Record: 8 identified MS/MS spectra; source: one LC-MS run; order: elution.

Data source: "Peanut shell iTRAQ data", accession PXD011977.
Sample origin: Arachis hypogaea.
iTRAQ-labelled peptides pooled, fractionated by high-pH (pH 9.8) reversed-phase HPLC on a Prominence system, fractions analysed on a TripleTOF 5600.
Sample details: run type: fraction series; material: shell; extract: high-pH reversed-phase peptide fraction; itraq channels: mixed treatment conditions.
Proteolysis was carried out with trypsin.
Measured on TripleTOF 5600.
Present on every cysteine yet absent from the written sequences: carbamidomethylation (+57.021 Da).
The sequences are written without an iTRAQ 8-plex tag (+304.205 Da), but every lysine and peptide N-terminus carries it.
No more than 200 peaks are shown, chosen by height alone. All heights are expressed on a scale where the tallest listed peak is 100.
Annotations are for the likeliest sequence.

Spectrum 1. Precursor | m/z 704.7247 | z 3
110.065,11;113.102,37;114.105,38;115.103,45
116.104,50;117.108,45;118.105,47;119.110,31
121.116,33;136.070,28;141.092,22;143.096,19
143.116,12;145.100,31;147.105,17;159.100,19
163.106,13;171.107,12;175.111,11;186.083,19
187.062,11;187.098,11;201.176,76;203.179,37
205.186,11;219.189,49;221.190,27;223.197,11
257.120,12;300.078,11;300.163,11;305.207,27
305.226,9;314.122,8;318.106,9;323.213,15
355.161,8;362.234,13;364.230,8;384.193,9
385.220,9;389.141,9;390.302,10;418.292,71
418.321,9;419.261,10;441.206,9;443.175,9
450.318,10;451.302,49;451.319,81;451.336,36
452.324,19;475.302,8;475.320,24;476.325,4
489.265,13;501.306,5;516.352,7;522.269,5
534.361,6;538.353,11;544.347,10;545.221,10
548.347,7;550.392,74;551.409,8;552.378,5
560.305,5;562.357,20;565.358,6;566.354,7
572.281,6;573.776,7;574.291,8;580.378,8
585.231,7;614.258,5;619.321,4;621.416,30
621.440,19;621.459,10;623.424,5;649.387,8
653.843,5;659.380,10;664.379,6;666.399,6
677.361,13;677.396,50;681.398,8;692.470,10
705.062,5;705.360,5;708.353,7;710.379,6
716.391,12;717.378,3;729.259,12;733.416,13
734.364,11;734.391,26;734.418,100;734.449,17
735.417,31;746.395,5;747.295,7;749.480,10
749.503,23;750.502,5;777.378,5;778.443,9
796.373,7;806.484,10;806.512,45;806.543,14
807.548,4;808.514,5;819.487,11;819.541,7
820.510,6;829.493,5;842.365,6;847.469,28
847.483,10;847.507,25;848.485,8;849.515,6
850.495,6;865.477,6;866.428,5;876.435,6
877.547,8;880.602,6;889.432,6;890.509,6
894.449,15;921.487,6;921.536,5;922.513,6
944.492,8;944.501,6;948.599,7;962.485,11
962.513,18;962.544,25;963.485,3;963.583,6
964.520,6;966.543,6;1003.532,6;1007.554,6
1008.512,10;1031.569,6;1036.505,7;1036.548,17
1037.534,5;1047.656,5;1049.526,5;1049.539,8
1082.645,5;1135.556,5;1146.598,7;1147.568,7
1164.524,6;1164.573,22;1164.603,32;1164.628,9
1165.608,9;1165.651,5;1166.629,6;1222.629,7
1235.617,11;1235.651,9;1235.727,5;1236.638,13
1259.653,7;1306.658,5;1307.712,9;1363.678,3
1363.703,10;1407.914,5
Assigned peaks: 451.32 [y1+ +K]; 550.39 [y2+ +V]; 621.42 [y3+ +A]; 692.47 [y4+ +A]; 749.48 [y5+ +G]; 806.51 [y6+ +G]; 877.55 [y7+ +A]; 948.60 [y8+ +A]; 418.29 [b1+ +L]; 475.32 [b2+ +G]; 562.36 [b3+ +S]; 734.39 [b5+ +DG]; 847.48 [b6+ +L]; 962.51 [b7+ +D]; 1049.54 [b8+ +S]; 1164.57 [b9+ +D]; 1235.62 [b10+ +A]; 1306.66 [b11+ +A]; 1363.68 [b12+ +G]; 544.35 [b3-H2O+]; 659.38 [b4-H2O+]; 716.39 [b5-H2O+]; 944.49 [b7-H2O+]; 390.30 [a1+]; 534.36 [a3+]; 819.49 [a6+]; 113.10 [reporter ion]; 114.11 [reporter ion]; 115.10 [reporter ion]; 116.10 [reporter ion]; 117.11 [reporter ion]; 118.11 [reporter ion]; 119.11 [reporter ion]; 121.12 [reporter ion]; 452.32 [y1+ isotope]; 476.33 [b2+ isotope]; 848.49 [b6+ isotope]
Candidate sequences: {"LGSDGLDSDAAGGAAVK": "99%"}
Calculated mass: 2111.1320 Da; Bond coverage: 15 of 16; Measured neutral mass: 2111.152 Da

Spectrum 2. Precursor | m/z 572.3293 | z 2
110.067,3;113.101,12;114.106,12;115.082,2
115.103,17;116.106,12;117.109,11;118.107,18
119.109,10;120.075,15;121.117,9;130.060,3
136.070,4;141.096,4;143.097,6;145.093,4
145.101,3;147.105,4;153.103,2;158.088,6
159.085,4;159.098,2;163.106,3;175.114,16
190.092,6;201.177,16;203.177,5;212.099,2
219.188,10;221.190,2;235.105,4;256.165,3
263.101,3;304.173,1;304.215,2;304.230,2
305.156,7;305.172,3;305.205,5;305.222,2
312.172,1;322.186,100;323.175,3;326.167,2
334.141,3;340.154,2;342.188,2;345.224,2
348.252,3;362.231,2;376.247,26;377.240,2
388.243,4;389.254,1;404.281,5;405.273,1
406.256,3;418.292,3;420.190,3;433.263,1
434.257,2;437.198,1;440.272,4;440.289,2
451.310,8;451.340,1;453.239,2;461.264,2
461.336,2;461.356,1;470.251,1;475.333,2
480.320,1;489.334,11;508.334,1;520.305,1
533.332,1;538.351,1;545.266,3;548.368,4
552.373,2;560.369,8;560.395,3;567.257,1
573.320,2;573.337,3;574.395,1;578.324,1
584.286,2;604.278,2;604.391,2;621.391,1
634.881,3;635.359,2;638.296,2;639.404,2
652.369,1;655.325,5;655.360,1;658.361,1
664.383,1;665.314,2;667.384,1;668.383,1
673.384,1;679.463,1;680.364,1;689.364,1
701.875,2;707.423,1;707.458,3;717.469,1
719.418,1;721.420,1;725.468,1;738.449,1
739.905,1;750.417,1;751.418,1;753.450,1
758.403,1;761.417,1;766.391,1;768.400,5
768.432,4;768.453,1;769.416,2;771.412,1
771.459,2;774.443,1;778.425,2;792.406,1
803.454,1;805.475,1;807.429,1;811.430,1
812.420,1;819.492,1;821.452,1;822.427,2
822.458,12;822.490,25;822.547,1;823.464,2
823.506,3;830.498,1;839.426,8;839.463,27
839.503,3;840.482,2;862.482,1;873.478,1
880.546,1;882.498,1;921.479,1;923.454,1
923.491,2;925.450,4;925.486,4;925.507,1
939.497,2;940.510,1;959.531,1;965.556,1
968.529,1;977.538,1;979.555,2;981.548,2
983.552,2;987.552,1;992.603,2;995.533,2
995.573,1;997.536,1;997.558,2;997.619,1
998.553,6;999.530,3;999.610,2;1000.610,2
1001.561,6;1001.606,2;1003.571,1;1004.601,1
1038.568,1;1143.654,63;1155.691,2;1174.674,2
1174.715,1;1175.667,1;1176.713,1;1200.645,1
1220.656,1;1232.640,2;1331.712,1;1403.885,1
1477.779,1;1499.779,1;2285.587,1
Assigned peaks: 322.19 [y2+ +FR]; 584.29 [y4+ +FD]; 655.33 [y5+ +A]; 768.40 [y6+ +I]; 376.25 [b1+ +A]; 489.33 [b2+ +I]; 560.37 [b3+ +A]; 822.46 [b5+ +FD]; 304.17 [y2-H2O+]; 305.16 [y2-NH3+]; 420.19 [y3-NH3+]; 567.26 [y4-NH3+]; 638.30 [y5-NH3+]; 348.25 [a1+]; 461.34 [a2+]; 334.14 [AFD internal]; 113.10 [reporter ion]; 114.11 [reporter ion]; 115.10 [reporter ion]; 116.11 [reporter ion]; 117.11 [reporter ion]; 118.11 [reporter ion]; 119.11 [reporter ion]; 121.12 [reporter ion]; 823.46 [b5+ isotope]
Candidate sequences: {"AIAFDFR": "85%"}
Calculated mass: 1142.6391 Da; Bond coverage: 4 of 6; Measured neutral mass: 1142.644 Da

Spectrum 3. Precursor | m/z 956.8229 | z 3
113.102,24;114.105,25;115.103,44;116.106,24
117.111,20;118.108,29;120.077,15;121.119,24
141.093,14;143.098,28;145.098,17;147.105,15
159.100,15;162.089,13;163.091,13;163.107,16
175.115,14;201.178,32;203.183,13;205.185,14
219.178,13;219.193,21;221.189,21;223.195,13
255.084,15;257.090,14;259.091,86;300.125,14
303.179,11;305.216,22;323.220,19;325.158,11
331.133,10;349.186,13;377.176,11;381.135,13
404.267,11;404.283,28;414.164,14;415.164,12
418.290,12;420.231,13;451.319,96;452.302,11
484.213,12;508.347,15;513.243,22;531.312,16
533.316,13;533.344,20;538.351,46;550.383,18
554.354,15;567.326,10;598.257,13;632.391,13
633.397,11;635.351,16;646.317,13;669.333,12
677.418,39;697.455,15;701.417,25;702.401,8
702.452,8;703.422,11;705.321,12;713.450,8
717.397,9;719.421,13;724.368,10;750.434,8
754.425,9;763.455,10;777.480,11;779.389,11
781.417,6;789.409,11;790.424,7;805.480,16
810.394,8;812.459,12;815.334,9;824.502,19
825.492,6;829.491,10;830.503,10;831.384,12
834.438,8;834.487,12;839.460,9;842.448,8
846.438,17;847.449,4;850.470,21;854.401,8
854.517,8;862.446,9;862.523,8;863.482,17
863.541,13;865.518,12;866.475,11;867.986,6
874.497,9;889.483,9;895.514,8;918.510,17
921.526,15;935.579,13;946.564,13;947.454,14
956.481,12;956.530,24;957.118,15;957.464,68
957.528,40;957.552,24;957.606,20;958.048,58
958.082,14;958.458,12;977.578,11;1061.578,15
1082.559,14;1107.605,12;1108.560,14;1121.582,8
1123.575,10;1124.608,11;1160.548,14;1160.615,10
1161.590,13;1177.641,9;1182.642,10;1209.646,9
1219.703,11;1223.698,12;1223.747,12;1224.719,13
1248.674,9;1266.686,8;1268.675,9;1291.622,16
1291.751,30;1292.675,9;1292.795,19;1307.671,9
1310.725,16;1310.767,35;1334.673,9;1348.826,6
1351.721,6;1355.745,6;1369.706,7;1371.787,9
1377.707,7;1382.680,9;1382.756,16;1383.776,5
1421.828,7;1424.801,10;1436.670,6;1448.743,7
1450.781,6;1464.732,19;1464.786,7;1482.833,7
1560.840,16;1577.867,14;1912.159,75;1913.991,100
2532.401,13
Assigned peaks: 451.32 [y1+ +K]; 538.35 [y2+ +S]; 701.42 [y3+ +Y]; 404.28 [b1+ +V]; 533.32 [b2+ +E]; 632.39 [b3+ +V]; 719.42 [b4+ +S]; 1334.67 [b10+]; 1448.74 [b11+ +N]; 812.46 [y4-NH3+]; 305.22 [intact tag]; 113.10 [reporter ion]; 114.11 [reporter ion]; 115.10 [reporter ion]; 116.11 [reporter ion]; 117.11 [reporter ion]; 118.11 [reporter ion]; 121.12 [reporter ion]
Candidate sequences: {"VEVSDSGELNNLM[Oxidation]DSEQYSK": "90%"}
Calculated mass: 2867.3956 Da; Bond coverage: 9 of 19; Measured neutral mass: 2867.447 Da

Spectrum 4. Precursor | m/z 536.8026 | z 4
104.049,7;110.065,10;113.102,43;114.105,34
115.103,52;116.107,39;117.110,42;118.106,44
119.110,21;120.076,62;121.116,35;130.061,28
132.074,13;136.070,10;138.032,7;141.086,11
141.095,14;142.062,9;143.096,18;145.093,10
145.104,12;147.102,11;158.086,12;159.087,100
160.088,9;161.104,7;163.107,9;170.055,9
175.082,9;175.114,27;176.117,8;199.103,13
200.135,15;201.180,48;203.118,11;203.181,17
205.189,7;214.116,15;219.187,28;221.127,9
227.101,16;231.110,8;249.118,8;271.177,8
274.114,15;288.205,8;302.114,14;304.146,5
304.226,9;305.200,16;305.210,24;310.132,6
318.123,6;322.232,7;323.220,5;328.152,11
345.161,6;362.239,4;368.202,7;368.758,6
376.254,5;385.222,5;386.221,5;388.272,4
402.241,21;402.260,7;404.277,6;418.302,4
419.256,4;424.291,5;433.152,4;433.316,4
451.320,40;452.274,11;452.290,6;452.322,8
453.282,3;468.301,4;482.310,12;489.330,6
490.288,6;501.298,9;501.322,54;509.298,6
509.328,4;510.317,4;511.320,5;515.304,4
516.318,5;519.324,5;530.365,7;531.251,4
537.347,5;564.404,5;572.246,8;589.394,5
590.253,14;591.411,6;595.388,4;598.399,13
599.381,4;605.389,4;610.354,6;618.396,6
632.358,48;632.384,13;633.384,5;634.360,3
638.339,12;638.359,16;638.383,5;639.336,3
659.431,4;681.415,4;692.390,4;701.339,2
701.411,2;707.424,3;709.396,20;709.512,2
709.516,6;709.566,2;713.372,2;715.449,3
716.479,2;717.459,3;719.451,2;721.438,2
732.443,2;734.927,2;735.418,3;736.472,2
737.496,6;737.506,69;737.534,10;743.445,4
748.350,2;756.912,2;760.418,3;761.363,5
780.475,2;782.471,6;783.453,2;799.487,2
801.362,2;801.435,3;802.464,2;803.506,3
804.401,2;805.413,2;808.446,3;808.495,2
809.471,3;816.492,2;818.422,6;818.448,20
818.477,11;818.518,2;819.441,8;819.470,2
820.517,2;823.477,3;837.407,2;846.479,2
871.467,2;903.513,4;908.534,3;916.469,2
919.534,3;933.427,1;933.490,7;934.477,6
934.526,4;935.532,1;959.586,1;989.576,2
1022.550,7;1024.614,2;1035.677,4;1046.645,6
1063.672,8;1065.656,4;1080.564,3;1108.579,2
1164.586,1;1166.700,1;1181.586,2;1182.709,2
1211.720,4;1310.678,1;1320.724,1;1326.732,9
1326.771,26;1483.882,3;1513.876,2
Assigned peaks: 288.21 [y2+ +IR]; 402.24 [y3+ +N]; 501.32 [y4+ +V]; 632.36 [y5+ +M]; 818.42 [y6+ +W]; 1181.59 [y9+ +TFD]; 737.51 [b1+ +K]; 482.31 [b3++ +PE]; 1211.72 [b5+ +TF]; 1326.73 [b6+ +D]; 756.91 [b7++ +W]; 271.18 [y2-NH3+]; 385.22 [y3-NH3+]; 1046.65 [b4-H2O+]; 709.52 [a1+]; 305.21 [intact tag]; 113.10 [reporter ion]; 114.11 [reporter ion]; 115.10 [reporter ion]; 116.11 [reporter ion]; 117.11 [reporter ion]; 118.11 [reporter ion]; 119.11 [reporter ion]; 121.12 [reporter ion]
Candidate sequences: {"KPETFDWMVNIR": "99%"}
Calculated mass: 2143.1710 Da; Bond coverage: 8 of 11; Measured neutral mass: 2143.181 Da

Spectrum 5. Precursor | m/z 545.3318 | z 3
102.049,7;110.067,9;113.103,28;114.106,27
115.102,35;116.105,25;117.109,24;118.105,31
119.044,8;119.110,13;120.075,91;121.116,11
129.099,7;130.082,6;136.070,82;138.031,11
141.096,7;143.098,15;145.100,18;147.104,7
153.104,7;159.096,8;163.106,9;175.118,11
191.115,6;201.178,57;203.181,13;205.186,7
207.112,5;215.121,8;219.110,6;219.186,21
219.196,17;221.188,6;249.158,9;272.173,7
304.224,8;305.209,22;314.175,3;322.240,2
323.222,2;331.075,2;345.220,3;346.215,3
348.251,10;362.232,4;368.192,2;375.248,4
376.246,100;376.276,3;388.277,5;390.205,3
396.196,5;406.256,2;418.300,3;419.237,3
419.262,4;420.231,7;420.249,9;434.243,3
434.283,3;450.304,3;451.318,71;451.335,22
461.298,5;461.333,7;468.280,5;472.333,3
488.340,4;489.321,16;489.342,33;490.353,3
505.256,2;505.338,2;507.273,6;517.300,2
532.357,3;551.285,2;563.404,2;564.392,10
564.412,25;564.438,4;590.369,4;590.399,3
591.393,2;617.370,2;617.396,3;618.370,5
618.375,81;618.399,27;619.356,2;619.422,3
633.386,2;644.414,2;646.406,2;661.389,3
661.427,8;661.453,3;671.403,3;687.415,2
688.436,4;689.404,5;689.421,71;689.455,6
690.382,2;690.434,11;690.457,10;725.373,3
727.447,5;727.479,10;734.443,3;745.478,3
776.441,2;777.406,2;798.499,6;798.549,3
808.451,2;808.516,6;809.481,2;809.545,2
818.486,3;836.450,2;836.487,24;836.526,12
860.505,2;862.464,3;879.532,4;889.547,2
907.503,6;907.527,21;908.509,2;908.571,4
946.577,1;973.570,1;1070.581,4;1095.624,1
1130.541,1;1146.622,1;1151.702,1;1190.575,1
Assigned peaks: 451.32 [y1+ +K]; 564.41 [y2+ +L]; 727.48 [y3+ +Y]; 798.50 [y4+ +A]; 420.25 [y8+++]; 376.25 [b1+ +A]; 489.34 [b2+ +I]; 618.38 [b3+ +E]; 689.42 [b4+ +A]; 836.49 [b5+ +F]; 907.53 [b6+ +A]; 1070.58 [b7+ +Y]; 671.40 [b4-H2O+]; 818.49 [b5-H2O+]; 348.25 [a1+]; 461.33 [a2+]; 661.43 [a4+]; 879.53 [a6+]; 314.18 [IEA internal]; 113.10 [reporter ion]; 114.11 [reporter ion]; 115.10 [reporter ion]; 116.11 [reporter ion]; 117.11 [reporter ion]; 118.11 [reporter ion]; 119.11 [reporter ion]; 121.12 [reporter ion]
Candidate sequences: {"AIEAFAYLK": "99%"}
Calculated mass: 1632.9701 Da; Bond coverage: 8 of 8; Measured neutral mass: 1632.974 Da

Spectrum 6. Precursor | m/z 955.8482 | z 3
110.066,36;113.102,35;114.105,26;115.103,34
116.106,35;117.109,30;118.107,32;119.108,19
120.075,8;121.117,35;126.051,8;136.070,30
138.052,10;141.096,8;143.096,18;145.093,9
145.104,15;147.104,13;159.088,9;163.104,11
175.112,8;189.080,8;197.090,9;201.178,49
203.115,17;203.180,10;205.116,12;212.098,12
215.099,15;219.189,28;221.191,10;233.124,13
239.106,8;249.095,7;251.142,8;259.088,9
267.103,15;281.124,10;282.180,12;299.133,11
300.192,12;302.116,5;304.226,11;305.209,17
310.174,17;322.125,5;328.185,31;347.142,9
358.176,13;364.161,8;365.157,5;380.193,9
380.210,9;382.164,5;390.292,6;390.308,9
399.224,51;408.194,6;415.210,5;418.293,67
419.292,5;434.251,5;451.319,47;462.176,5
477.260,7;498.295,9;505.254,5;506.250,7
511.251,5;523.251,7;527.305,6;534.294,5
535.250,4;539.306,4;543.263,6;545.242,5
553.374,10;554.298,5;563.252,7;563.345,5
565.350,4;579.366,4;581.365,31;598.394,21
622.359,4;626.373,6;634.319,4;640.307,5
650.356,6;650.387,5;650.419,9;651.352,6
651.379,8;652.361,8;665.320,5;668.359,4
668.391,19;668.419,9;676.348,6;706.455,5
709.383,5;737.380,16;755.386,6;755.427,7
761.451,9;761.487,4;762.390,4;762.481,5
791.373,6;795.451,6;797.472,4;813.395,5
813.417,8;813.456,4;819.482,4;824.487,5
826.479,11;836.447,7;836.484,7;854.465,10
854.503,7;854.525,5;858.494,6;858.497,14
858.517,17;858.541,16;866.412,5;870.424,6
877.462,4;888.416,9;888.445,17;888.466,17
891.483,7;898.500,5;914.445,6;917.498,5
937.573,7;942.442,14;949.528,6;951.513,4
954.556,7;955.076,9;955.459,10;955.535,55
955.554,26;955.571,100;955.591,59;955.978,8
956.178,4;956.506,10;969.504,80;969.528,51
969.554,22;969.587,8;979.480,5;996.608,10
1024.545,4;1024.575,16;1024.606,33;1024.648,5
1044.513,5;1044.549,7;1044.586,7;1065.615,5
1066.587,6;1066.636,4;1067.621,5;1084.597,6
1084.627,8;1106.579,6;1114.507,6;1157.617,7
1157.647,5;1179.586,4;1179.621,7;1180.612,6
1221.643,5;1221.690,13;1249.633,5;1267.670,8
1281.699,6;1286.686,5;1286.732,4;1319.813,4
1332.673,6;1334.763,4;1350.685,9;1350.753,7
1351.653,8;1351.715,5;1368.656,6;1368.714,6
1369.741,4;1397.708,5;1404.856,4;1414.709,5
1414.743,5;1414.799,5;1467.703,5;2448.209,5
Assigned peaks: 451.32 [y1+ +K]; 598.39 [y2+ +F]; 761.45 [y3+ +Y]; 858.50 [y4+ +P]; 1084.60 [y6+ +EP]; 1221.64 [y7+ +H]; 1334.76 [y8+ +I]; 2448.21 [y17+]; 418.29 [b1+ +L]; 581.37 [b2+ +Y]; 668.39 [b3+ +S]; 854.47 [b4+ +W]; 969.50 [b5+ +D]; 1368.66 [b9+]; 1066.59 [y6-H2O+]; 534.29 [y6-NH3++]; 563.35 [b2-H2O+]; 650.39 [b3-H2O+]; 836.45 [b4-H2O+]; 1249.63 [b8-H2O+]; 1350.69 [b9-H2O+]; 1351.65 [b9-NH3+]; 1044.51 [b15-NH3++]; 390.31 [a1+]; 553.37 [a2+]; 826.48 [a4+]; 281.12 [PNS-H2O internal]; 299.13 [PNS internal]; 358.18 [PPY internal]; 364.16 [HEP internal]; 380.19 [IHE internal]; 408.19 [PYF internal]; 113.10 [reporter ion]; 114.11 [reporter ion]; 115.10 [reporter ion]; 116.11 [reporter ion]; 117.11 [reporter ion]; 118.11 [reporter ion]; 119.11 [reporter ion]; 121.12 [reporter ion]; 419.29 [b1+ isotope]
Candidate sequences: {"LYSWDPNSTYIHEPPYFK": "99%"}
Calculated mass: 2864.4635 Da; Bond coverage: 13 of 17; Measured neutral mass: 2864.523 Da

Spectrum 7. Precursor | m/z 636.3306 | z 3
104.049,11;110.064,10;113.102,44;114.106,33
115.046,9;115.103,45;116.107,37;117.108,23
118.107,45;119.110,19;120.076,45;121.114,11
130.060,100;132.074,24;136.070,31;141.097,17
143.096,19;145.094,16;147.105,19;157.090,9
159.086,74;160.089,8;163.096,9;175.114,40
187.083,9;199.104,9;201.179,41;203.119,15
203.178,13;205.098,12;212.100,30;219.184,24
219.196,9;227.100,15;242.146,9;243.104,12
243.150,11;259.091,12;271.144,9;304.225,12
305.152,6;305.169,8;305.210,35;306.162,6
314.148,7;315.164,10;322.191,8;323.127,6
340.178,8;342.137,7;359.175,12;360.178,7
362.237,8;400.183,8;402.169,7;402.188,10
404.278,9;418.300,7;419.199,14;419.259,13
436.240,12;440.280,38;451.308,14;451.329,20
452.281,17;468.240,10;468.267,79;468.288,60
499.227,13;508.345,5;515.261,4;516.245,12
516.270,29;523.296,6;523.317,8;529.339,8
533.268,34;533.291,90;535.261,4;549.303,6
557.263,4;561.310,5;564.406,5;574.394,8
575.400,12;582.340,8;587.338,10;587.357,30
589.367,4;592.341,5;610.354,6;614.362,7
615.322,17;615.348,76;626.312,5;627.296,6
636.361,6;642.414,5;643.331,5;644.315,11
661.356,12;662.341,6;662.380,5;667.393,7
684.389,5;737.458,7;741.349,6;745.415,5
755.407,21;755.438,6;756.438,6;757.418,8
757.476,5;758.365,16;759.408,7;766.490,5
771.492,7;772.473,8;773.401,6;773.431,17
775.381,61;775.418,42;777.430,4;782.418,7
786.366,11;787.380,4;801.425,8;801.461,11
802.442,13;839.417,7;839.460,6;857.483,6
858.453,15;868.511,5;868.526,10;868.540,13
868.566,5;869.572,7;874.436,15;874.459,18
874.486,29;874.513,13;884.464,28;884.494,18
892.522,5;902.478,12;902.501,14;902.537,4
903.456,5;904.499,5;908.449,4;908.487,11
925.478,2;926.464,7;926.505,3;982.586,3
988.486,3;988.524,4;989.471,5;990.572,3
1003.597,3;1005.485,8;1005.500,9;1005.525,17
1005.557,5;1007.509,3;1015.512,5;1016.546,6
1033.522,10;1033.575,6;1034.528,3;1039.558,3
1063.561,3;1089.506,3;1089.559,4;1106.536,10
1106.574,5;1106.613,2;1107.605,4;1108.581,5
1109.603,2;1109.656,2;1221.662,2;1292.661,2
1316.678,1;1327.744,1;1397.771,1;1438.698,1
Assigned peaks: 322.19 [y2+ +FR]; 436.24 [y3+ +N]; 533.29 [y4+ +P]; 661.36 [y5+ +Q]; 775.38 [y6+ +N]; 874.46 [y7+ +V]; 1005.50 [y8+ +M]; 1106.54 [y9+ +T]; 468.27 [b1+ +Y]; 615.35 [b2+ +F]; 801.43 [b3+ +W]; 902.48 [b4+ +T]; 1033.52 [b5+ +M]; 305.17 [y2-NH3+]; 419.20 [y3-NH3+]; 516.27 [y4-NH3+]; 644.32 [y5-NH3+]; 758.37 [y6-NH3+]; 988.49 [y8-NH3+]; 1089.51 [y9-NH3+]; 884.46 [b4-H2O+]; 1015.51 [b5-H2O+]; 440.28 [a1+]; 587.36 [a2+]; 773.43 [a3+]; 874.49 [a4+]; 1005.53 [a5+]; 359.18 [PNF internal]; 113.10 [reporter ion]; 114.11 [reporter ion]; 115.10 [reporter ion]; 116.11 [reporter ion]; 117.11 [reporter ion]; 118.11 [reporter ion]; 119.11 [reporter ion]; 121.11 [reporter ion]; 1034.53 [b5+ isotope]
Candidate sequences: {"YFWTMVNQPNFR": "99%"}
Calculated mass: 1905.9503 Da; Bond coverage: 10 of 11; Measured neutral mass: 1905.970 Da

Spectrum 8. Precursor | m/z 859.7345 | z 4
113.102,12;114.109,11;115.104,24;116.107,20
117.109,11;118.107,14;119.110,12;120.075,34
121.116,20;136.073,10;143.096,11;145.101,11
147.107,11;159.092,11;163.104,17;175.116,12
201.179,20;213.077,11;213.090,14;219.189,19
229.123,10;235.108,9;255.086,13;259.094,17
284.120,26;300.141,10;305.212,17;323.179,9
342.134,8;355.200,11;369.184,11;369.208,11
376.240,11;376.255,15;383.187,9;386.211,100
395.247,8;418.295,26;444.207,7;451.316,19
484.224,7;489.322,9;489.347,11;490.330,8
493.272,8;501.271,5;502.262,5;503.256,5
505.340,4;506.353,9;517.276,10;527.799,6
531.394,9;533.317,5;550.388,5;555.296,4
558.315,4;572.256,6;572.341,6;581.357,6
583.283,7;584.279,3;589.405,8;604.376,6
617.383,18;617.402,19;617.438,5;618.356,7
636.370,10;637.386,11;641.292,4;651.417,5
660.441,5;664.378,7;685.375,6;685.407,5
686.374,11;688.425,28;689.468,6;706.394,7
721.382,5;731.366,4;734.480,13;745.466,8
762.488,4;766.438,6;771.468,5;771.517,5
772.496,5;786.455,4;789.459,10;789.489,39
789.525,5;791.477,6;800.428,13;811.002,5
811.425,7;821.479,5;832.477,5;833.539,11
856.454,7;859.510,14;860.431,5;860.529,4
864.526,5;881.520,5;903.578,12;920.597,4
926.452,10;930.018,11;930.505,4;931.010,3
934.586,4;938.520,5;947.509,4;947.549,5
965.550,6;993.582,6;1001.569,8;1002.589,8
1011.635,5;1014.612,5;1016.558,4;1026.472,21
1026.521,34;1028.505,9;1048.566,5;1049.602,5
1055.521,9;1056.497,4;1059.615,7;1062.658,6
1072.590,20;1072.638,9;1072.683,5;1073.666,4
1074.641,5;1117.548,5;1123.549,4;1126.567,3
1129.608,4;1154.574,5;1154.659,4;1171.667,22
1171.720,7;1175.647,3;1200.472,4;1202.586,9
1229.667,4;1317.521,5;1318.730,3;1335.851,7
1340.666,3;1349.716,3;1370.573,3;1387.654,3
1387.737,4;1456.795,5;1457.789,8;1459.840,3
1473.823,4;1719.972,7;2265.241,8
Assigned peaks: 175.12 [y1+ +R]; 386.21 [y3+ +PN]; 685.38 [y6+ +ALD]; 1026.47 [y9+ +PED]; 786.46 [y11++ +LK]; 930.02 [y14++ +VTS]; 965.55 [y15++ +A]; 2265.24 [y18+ +FST]; 376.26 [b1+ +A]; 617.40 [b3+ +LQ]; 688.43 [b4+ +A]; 789.49 [b5+ +T]; 1001.57 [b7+ +PD]; 1072.59 [b8+ +A]; 1171.67 [b9+ +V]; 1318.73 [b10+ +F]; 369.18 [y3-NH3+]; 484.22 [y4-NH3+]; 721.38 [y10-NH3++]; 771.47 [b5-H2O+]; 1154.66 [b9-NH3+]; 1387.74 [b11-H2O+]; 589.41 [a3+]; 660.44 [a4+]; 342.13 [PED internal]; 734.48 [TSLK internal]; 772.50 [LKPE internal]; 305.21 [intact tag]; 113.10 [reporter ion]; 114.11 [reporter ion]; 115.10 [reporter ion]; 116.11 [reporter ion]; 117.11 [reporter ion]; 118.11 [reporter ion]; 119.11 [reporter ion]; 121.12 [reporter ion]
Candidate sequences: {"ALQATPDAVFSTAVTSLKPEDALDPNR": "90%"}
Calculated mass: 3434.8507 Da; Bond coverage: 15 of 26; Measured neutral mass: 3434.909 Da